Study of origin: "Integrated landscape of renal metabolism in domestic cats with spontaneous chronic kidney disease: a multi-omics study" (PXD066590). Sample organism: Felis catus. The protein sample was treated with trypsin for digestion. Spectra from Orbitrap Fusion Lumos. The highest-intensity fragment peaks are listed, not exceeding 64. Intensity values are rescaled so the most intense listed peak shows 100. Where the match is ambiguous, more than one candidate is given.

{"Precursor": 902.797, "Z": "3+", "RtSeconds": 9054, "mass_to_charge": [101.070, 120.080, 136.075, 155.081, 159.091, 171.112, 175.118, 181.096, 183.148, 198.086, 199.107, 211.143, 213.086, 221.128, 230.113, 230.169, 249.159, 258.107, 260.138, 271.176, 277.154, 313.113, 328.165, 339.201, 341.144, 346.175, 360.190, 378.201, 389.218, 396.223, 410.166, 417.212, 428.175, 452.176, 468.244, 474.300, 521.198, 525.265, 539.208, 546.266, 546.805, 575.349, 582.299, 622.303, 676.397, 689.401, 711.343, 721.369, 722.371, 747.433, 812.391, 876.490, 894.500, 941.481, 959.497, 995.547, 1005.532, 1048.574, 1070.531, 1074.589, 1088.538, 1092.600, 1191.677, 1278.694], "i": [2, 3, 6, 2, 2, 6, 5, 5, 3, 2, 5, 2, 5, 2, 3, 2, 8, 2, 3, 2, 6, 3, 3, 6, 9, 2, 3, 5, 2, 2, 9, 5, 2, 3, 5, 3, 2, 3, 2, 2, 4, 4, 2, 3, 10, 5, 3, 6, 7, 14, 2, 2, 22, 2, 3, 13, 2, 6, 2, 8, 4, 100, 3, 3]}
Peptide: YLTWGPLQEPDQSVPTFATTSVLR
Match confidence: 0.99
Elemental formula: C124H188N30O38
Share of listed intensity explained: 82%
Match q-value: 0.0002
Peaks accounted for: 175.118 -> y1 | 474.300 -> y4 | 575.349 -> y5 | 676.397 -> y6 | 747.433 -> y7 | 894.500 -> y8 | 995.547 -> y9 | 1092.600 -> y10 | 546.805 -> y10++ | 1191.677 -> y11 | 1278.694 -> y12 | 277.154 -> b2 | 378.201 -> b3 | 959.497 -> b8 | 1088.538 -> b9 | 271.176 -> y2-NH3 | 876.490 -> y8-H2O | 1074.589 -> y10-H2O | 360.190 -> b3-H2O | 546.266 -> b4-H2O | 941.481 -> b8-H2O | 1070.531 -> b9-H2O | 249.159 -> a2 | 155.081 -> internal-GP | 171.112 -> internal-PT-CO | 181.096 -> internal-PT-H2O | 183.148 -> internal-PL-CO | 199.107 -> internal-PT | 211.143 -> internal-PL | 213.086 -> internal-PD | 230.113 -> internal-QE-CO | 258.107 -> internal-QE | 328.165 -> internal-PTF-H2O | 339.201 -> internal-PLQ | 341.144 -> internal-PDQ | 346.175 -> internal-PTF | 396.223 -> internal-GPLQ | 417.212 -> internal-PTFA | 428.175 -> internal-PDQS | 468.244 -> internal-PLQE | 101.070 -> imm Q | 120.080 -> imm F | 136.075 -> imm Y | 159.091 -> imm W